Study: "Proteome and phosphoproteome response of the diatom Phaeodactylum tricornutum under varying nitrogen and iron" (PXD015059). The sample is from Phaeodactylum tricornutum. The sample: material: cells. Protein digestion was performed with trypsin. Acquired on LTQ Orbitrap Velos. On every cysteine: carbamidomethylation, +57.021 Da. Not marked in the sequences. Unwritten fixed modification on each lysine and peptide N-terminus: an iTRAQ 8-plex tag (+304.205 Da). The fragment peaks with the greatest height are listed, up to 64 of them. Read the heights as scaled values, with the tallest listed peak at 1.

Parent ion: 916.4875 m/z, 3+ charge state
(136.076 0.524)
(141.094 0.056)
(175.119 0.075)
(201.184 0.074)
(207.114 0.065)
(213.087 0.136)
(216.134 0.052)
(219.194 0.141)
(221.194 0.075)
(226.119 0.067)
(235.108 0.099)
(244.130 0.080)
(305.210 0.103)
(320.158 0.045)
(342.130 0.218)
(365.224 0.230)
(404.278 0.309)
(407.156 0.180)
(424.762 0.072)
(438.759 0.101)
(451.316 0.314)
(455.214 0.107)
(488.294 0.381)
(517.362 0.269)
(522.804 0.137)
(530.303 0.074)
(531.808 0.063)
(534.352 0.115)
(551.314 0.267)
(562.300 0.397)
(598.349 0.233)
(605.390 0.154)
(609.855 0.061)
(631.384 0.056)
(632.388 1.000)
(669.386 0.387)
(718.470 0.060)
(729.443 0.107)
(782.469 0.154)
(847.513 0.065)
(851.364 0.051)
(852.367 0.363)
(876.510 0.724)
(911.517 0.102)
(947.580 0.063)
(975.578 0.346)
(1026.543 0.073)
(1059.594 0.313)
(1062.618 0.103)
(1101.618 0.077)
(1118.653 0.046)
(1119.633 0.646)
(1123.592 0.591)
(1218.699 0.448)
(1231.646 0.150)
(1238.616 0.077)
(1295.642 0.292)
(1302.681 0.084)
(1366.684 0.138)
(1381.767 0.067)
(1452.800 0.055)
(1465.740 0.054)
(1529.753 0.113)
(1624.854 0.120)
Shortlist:
1) VIDPFVSGVYAGDPDELAM(ox)K (confidence 99%)
Formula: C110[13C]14H195N27[15N]2O38S | Theoretical neutral mass: 2746.4349 Da | Mass error: +2.1 ppm | Share of listed intensity explained: 81% | Bonds covered: 19 of 19 | Protein match: Protoporphyrinogen oxidase (PPO, B7GDU9) | Location: 209-228 | Taxon: Phaeodactylum tricornutum | Precursor neutral mass: 2746.441 Da | Order not fixed by the main ion series: none
Peak annotations: 632.39 -> b3; 876.51 -> b5; 1119.63 -> b8; 1123.59 -> y7; 136.08 -> immonium Y; 1218.70 -> b9; 562.30 -> y7^2+; 669.39 -> y3; 975.58 -> b6; 451.32 -> y1; 1059.59 -> y7-CH4SO; 404.28 -> b1; 1295.64 -> y9; 517.36 -> b2; 598.35 -> y2; 342.13 -> int(PDE); 407.16 -> int(YAGD); 605.39 -> y3-CH4SO; 782.47 -> y4; 1231.65 -> y9-CH4SO; 1366.68 -> y10; 213.09 -> int(DP); 1624.85 -> b13; 534.35 -> y2-CH4SO; 1529.75 -> y11; 729.44 -> b4; 455.21 -> int(PDEL); 305.21 -> cleaved tag; 1062.62 -> b7; 911.52 -> y5; 235.11 -> int(YA); 1302.68 -> y10-CH4SO; 244.13 -> int(VSG); 1101.62 -> b8-H2O; 1238.62 -> y8; 530.30 -> y7-CH4SO^2+; 1026.54 -> y6; 1381.77 -> b10; 226.12 -> int(VSG-H2O); 847.51 -> y5-CH4SO; 207.11 -> int(YA-CO); 947.58 -> a6; 718.47 -> y4-CH4SO; 1452.80 -> b11; 1465.74 -> y11-CH4SO; 320.16 -> int(GVY)